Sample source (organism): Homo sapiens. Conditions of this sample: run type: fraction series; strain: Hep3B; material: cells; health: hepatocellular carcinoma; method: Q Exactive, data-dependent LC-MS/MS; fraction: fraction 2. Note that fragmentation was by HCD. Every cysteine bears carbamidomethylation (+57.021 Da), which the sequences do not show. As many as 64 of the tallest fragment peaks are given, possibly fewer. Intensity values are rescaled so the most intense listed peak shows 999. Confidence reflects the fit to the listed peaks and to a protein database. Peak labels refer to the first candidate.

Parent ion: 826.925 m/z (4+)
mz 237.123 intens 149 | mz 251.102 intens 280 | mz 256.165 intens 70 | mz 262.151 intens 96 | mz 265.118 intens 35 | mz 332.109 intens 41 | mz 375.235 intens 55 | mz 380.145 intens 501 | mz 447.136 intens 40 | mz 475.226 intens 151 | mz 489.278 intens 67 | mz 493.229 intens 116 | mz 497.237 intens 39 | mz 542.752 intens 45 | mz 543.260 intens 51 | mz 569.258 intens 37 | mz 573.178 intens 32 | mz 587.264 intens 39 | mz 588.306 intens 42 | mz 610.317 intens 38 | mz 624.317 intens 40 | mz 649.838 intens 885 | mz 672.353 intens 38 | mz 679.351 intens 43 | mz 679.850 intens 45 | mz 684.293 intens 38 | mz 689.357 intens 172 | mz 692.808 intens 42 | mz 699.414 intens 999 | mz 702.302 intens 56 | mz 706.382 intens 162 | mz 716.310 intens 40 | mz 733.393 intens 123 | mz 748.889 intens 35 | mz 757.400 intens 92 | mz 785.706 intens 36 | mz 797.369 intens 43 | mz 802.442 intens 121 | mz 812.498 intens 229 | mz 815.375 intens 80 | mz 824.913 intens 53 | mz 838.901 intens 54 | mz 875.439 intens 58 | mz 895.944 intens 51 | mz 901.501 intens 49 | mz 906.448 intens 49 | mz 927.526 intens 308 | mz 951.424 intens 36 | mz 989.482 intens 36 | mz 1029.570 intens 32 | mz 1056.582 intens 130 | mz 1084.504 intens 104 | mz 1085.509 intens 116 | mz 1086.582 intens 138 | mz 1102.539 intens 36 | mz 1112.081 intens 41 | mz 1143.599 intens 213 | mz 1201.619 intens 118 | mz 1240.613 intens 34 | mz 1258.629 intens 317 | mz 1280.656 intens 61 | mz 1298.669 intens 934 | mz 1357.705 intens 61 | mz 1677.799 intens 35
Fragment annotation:
mz,ion
699.414,y_6
1258.629,y_11
927.526,y_8
812.498,y_7
1143.599,y_10
262.151,y_2
757.400,y_14++
256.165,int(GVV)
489.278,y_4
1357.705,y_12
375.235,y_3
679.850,y_12++ isotope
679.351,y_12++
332.109,int(DSE)
447.136,int(DSED)
748.889,y_14-NH3++
1240.613,y_11-H2O
First choice: NCEELIPEYLNFIRGVVDSEDLPLNISR (90%)
Mods: only the fixed ones; Elemental formula: C145H230N38O48S; Theoretical neutral mass: 3303.6445 Da; Share of listed intensity explained: 33%; Backbone bonds with an ion: 10 of 27; Species: Homo sapiens; Observed mass: 3303.671 Da; Order taken from the database: N1-R14, G15-V16, S19-E20, P23-L24, S27-R28